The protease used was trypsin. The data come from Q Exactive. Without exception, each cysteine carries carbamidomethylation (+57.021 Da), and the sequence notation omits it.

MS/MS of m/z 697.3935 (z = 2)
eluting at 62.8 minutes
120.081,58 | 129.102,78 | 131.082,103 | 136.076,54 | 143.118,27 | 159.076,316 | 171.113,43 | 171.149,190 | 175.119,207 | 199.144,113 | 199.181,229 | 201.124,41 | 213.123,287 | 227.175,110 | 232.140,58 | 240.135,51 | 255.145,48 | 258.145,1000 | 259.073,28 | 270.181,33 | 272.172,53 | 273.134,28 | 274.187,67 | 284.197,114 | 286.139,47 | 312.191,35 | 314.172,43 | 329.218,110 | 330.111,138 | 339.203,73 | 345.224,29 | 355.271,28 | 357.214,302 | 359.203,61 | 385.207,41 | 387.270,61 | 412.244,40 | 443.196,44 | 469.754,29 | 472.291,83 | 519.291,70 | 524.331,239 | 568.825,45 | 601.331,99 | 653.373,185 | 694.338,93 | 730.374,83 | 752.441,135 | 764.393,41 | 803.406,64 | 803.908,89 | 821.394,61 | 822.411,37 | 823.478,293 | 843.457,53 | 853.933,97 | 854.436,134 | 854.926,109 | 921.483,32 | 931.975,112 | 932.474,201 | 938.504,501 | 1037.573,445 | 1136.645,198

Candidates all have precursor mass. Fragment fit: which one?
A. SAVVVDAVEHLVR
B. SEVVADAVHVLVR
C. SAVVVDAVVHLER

Option A: SAVVVDAVEHLVR. Count of matched b and y ions: 17 for A, 3 for B and 14 for C.

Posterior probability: 99%
Explained peaks: 258.15 b3; 938.50 y8; 1037.57 y9; 159.08 b2; 357.21 b4; 823.48 y7; 524.33 y4; 175.12 y1; 1136.65 y10; 171.15 internal-VV-CO; 653.37 y5; 752.44 y6; 199.14 internal-VV; 329.22 a4; 131.08 a2; 601.33 b12-H2O 2+; 339.20 b4-H2O; 519.29 y9 2+; 274.19 y2; 387.27 y3; 240.14 b3-H2O; 286.14 internal-VDA; 568.83 y10 2+; 171.11 internal-AV; 314.17 internal-VVD; 385.21 internal-VVDA; 412.24 y7 2+; 270.18 internal-AVV; 921.48 y8-NH3; 469.75 y8 2+; 143.12 internal-AV-CO